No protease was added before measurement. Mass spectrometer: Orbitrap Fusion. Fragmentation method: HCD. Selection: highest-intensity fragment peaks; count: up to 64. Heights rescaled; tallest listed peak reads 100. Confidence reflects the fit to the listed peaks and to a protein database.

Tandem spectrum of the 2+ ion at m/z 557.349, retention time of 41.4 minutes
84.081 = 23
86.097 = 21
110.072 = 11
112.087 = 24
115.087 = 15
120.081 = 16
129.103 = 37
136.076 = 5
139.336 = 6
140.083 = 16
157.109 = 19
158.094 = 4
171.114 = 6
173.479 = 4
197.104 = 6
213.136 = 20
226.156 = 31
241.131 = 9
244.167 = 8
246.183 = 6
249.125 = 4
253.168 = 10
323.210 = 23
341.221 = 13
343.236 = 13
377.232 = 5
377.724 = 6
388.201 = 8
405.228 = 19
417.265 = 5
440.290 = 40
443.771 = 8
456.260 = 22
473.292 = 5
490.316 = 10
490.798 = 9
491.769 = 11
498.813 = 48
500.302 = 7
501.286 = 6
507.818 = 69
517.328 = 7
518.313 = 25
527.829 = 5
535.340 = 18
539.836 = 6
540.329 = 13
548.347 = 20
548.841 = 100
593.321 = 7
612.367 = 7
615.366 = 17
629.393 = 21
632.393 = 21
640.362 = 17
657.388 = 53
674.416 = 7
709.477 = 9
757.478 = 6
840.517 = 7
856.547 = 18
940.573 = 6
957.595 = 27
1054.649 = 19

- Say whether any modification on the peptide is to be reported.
  No modifications to list.

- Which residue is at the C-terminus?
  Residue: valine (V).

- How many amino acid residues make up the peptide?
  Residues: 9.

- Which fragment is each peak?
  {"y2 +KV": 246.183, "y3 +P": 343.236, "y4 +P": 440.290, "y6 +LR": 709.477, "y7 +F": 856.547, "y8 +T": 957.595, "b3 +RTF": 405.228, "b4 +L": 518.313, "b5 +R": 674.416, "b8^2 +PPK": 498.813, "y8-NH3": 940.573, "b2-NH3": 241.131, "b3-NH3": 388.201, "b4-H2O": 500.302, "b4-NH3": 501.286, "b5-NH3": 657.388, "b6-NH3^2": 377.724, "a3": 377.232, "a4": 490.316, "precursor-H2O^2": 548.347, "precursor-NH3^2": 548.841, "int(PK)": 226.156, "int(TF)": 249.125, "int(PPK)": 323.210, "int(FLR)": 417.265, "immonium K-NH3": 84.081, "immonium L/I": 86.097, "immonium R-NH3": 112.087, "immonium F": 120.081}

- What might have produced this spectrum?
  RTFLRPPKV [0.99]